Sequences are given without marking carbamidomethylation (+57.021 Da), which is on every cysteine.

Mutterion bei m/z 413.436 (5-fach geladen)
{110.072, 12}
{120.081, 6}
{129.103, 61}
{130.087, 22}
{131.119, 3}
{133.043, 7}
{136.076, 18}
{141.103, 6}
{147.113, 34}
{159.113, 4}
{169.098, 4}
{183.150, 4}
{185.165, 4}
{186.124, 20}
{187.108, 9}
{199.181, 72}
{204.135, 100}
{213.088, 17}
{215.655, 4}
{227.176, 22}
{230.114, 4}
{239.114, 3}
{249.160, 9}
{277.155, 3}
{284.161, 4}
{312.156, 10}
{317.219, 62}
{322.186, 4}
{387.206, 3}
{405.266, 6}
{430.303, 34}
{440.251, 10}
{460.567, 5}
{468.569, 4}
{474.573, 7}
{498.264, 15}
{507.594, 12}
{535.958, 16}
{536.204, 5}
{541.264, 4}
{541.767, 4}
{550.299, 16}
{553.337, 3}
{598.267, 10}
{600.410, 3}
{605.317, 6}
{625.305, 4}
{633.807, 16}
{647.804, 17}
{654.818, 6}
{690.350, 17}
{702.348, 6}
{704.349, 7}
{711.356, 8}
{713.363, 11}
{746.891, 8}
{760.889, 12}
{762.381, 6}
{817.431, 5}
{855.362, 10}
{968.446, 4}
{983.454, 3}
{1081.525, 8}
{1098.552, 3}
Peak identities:
147.113: y1 +K
204.135: y2 +G
317.219: y3 +L
159.113: y3^2
430.303: y4 +L
215.655: y4^2
227.176: b2 +LL
387.206: b3 +C
1081.525: b9
541.264: b9^2
605.317: b10^2 +K
711.356: b12^2 +PD
474.573: b12^3
760.889: b13^2 +V
507.594: b13^3
817.431: b14^2 +I
129.103: y1-H2O
130.087: y1-NH3
186.124: y2-H2O
187.108: y2-NH3
702.348: b12-H2O^2
199.181: a2
213.088: int(PD)
239.114: int(TH)
312.156: int(PDV)
440.251: int(VKPD)
536.204: int(CTHH)
110.072: imm. H
133.043: imm. C(cam)
136.076: imm. Y
541.767: b9^2 isotope
Suggested sequence: LLCTHHYGVKPDVILLGK
Est. probability: 0.99
PTMs: only the fixed ones
Elemental formula: C95H155N25O24S
Calculated mass: 2062.1398 Da
Matched intensity: 72%
Bonds covered: 10 of 17
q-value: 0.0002
Species: Plasmodium falciparum

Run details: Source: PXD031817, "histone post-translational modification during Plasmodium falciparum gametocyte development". The material is from Plasmodium falciparum 3D7. Sample conditions: strain: 3D7; material: gametocytes; extract: acid-extracted histones, in-gel digest. Protein digestion was performed with trypsin. The data come from Q Exactive Plus.